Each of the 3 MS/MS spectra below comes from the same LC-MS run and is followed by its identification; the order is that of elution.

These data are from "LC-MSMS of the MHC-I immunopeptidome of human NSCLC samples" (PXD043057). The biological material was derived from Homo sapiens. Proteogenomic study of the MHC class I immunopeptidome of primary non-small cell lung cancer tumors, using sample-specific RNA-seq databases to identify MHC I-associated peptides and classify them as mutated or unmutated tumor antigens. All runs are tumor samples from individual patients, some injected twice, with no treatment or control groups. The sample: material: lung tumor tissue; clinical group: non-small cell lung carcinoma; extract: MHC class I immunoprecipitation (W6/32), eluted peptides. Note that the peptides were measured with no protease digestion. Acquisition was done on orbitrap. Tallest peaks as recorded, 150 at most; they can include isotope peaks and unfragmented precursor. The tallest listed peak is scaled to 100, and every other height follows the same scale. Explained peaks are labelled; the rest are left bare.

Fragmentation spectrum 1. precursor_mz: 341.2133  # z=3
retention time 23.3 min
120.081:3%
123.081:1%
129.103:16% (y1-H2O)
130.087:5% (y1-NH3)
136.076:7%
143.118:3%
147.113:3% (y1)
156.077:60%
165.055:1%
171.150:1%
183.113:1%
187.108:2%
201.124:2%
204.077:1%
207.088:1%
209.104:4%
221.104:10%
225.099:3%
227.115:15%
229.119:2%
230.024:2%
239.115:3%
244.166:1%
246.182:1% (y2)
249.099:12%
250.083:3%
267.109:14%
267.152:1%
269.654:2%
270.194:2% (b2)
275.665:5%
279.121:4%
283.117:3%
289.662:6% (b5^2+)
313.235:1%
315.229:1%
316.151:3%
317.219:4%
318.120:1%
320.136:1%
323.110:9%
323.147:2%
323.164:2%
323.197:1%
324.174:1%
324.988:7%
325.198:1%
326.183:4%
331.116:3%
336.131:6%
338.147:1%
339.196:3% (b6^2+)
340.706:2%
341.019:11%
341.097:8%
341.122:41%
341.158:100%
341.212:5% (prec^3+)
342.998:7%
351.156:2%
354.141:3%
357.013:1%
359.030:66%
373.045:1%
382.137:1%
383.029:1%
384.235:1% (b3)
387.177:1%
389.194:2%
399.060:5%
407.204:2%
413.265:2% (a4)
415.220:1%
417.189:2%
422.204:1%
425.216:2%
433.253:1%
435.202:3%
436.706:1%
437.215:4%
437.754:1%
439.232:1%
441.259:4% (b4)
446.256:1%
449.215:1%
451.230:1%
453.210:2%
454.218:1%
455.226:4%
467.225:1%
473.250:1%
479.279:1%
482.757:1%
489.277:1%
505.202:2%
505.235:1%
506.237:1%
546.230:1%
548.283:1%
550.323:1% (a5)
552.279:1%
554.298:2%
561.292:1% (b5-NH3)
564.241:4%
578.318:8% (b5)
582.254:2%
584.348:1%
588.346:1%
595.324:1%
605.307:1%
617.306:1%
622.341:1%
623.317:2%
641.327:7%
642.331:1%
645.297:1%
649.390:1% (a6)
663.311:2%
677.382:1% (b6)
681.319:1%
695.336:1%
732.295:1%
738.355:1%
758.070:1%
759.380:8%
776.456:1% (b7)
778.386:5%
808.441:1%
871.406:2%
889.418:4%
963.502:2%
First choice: RLNGHVVVK - very likely, 90%
Mods: none; Explained intensity: 10%
Another precursor seems to contribute: IEHSVEVAH (3+), giving 156.077 -> y1, 227.115 -> y2, 326.183 -> y3, 455.226 -> y4, 467.225 -> b4, 554.298 -> y5, 641.327 -> y6, 695.336 -> b6, 778.386 -> y7

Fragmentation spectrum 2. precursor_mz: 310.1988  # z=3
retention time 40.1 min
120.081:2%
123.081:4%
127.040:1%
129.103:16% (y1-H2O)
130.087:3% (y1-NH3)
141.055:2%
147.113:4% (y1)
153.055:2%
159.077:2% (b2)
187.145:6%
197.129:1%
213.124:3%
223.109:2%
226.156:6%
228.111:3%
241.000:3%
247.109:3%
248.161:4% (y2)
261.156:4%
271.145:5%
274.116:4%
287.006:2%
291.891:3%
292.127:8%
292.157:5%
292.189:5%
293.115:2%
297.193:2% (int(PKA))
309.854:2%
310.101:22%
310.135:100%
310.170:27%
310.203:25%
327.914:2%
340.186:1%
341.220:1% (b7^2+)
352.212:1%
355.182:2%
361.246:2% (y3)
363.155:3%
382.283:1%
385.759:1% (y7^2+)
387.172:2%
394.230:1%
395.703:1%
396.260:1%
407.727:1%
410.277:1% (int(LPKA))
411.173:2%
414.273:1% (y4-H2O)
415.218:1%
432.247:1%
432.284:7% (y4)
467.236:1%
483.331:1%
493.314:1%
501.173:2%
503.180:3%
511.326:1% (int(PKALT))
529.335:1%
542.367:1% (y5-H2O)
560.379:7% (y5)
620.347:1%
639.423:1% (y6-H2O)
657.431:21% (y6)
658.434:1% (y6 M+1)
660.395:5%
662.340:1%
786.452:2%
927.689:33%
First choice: GTLPKALTK - near certain, 98%
Mods: none; Explained intensity: 19%

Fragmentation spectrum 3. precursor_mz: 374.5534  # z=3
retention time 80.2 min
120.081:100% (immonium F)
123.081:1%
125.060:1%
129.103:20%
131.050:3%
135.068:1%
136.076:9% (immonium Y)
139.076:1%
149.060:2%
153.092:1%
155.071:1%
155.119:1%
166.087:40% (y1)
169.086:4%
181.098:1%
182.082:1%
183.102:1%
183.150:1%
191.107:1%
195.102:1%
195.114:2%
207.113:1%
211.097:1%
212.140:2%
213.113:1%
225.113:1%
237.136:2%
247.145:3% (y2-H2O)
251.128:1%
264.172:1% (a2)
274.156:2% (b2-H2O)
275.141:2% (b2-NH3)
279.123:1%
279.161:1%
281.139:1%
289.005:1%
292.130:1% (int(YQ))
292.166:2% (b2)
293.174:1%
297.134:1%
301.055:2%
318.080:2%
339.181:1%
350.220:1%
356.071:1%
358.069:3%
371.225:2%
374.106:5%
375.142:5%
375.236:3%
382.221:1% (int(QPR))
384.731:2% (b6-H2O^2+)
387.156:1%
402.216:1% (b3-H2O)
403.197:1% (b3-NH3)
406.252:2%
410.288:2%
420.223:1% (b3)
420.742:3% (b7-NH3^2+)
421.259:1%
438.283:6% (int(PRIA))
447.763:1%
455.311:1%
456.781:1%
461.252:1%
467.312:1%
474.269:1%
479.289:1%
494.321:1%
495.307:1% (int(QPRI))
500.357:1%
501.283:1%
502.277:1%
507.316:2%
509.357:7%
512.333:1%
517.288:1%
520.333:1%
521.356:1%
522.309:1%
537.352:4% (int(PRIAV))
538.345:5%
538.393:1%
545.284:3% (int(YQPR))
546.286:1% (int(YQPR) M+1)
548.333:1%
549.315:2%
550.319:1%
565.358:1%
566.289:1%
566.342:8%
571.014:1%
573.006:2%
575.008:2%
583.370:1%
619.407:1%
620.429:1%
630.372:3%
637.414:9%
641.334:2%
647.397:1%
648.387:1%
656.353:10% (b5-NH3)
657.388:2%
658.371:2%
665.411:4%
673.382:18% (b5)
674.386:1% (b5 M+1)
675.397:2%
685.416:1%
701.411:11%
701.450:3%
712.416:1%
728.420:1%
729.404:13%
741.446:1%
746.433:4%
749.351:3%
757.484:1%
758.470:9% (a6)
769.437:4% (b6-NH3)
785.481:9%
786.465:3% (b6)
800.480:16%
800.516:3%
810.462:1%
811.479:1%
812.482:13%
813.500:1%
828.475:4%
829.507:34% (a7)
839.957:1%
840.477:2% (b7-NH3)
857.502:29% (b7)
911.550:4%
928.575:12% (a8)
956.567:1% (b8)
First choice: KYQPRIAVF - near certain, 99%
Mods: none; Explained intensity: 56%